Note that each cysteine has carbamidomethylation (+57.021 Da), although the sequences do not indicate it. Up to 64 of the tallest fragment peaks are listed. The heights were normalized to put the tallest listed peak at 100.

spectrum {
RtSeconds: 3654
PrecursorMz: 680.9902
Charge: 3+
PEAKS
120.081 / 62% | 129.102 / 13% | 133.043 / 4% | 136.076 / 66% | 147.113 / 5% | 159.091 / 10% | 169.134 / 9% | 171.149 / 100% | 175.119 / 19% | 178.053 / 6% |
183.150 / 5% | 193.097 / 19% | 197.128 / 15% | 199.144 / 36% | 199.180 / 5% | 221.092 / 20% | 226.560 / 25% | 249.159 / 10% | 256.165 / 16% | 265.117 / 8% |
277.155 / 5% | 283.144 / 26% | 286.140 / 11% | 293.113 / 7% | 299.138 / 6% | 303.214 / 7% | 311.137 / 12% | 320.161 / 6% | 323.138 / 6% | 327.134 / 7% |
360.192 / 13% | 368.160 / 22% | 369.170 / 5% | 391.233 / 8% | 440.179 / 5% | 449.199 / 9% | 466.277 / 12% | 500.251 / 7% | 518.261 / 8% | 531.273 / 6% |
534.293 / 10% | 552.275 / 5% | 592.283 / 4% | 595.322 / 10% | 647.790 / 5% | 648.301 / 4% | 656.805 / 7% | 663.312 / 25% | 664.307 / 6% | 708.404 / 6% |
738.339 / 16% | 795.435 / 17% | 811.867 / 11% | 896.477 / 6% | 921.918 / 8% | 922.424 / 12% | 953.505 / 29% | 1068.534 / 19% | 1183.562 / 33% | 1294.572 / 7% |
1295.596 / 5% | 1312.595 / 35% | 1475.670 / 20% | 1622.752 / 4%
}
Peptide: VVGYFYEDDGTSLEYKR
Est. probability: 99%
Calculated monoisotopic mass: 2039.9476 Da | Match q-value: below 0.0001 | Protein match: Family 31 glycosyl hydrolase, alpha-glucosidase (Ferpe_1831, H9UED9) | Protein positions: 646-662
Matched peaks:
120.081: imm F
136.076: imm Y
171.149: a2
175.119: y1
193.097: internal GY-CO
199.144: b2
221.092: internal GY
256.165: b3
265.117: internal YE-CO
283.144: internal YF-CO
293.113: internal YE
303.214: y2
311.137: internal YF
320.161: internal VGY
368.160: internal GYF
440.179: internal FYE
466.277: y3
534.293: internal LEYK
592.283: y10++
595.322: y4
647.790: y11-H2O++
648.301: y11-NH3++
656.805: y11++
708.404: y5
738.339: y12++
795.435: y6
811.867: y13++
896.477: y7
921.918: y15++
922.424: y15++ isotope
953.505: y8
1068.534: y9
1183.562: y10
1312.595: y11
1475.670: y12
1622.752: y13

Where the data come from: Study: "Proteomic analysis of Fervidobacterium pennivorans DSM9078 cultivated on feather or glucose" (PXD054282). The sample is from Fervidobacterium pennivorans DSM 9078. Recorded for this sample: strain: DSM 9078; genome: CP003260. Proteolytic enzyme: trypsin. Instrument for these spectra: Orbitrap Exploris 480.